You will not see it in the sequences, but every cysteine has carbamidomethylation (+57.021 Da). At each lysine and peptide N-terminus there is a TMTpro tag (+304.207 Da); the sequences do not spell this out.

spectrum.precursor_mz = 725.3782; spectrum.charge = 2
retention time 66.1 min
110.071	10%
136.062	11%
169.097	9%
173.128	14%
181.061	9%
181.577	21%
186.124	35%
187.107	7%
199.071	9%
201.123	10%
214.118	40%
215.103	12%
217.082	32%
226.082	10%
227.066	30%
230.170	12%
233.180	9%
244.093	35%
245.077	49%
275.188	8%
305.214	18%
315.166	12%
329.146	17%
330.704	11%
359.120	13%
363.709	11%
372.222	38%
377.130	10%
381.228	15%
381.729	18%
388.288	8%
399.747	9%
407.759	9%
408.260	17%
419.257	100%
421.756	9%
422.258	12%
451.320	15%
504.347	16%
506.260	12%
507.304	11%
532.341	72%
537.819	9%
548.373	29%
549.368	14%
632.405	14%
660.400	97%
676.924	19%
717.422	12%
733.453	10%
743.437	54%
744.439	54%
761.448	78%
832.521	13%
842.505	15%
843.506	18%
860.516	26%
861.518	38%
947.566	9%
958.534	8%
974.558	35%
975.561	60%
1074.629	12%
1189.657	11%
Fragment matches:
* 377.130 = y3
* 419.257 = b1
* 532.341 = b2
* 660.400 = b3
* 761.448 = b4
* 860.516 = b5
* 974.558 = b6
* 244.093 = y2-H2O
* 245.077 = y2-NH3
* 359.120 = y3-H2O
* 743.437 = b4-H2O
* 842.505 = b5-H2O
* 504.347 = a2
* 632.405 = a3
* 733.453 = a4
* 832.521 = a5
* 173.128 = TV-CO internal
* 186.124 = VN-CO internal
* 187.107 = VD-CO internal
* 201.123 = TV internal
* 214.118 = VN internal
* 215.103 = VD internal
* 315.166 = TVN internal
* 329.146 = NVD internal
* 305.214 = cleaved tag
Sequence: NLQTVNVDEN
Assignment confidence: confident, 99%
PTMs: only the fixed ones
Precursor error: -0.9 ppm
Explained intensity: 55%
Backbone bonds with an ion: 7 of 9
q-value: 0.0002
Neutral mass: 1448.742 Da

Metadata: Biological source: Mus musculus. The study asks how the Parkinson's disease-linked LRRK2 G2019S variant, and a kinase-dead D1994A mutant, change LRRK2 substrate phosphorylation in mouse bone marrow-derived macrophages after lysosomal damage. Wild-type and mutant macrophages, untreated or treated with LLOMe, were compared by TMTpro 16-plex proteomics and phosphoproteomics with four replicates per condition. Cells lysed in urea buffer, reduced, alkylated, digested with LysC and trypsin, TMTpro 16-plex labelled and pooled. Phosphopeptides enriched by sequential metal oxide affinity chromatography (SMOAC), basic reversed-phase fractionated, analysed on an Orbitrap Eclipse with HCD MS2 or SPS MS3. Sample details: material: bone marrow-derived macrophages. Proteins were cut into peptides with trypsin. Setup: Orbitrap Eclipse, HCD.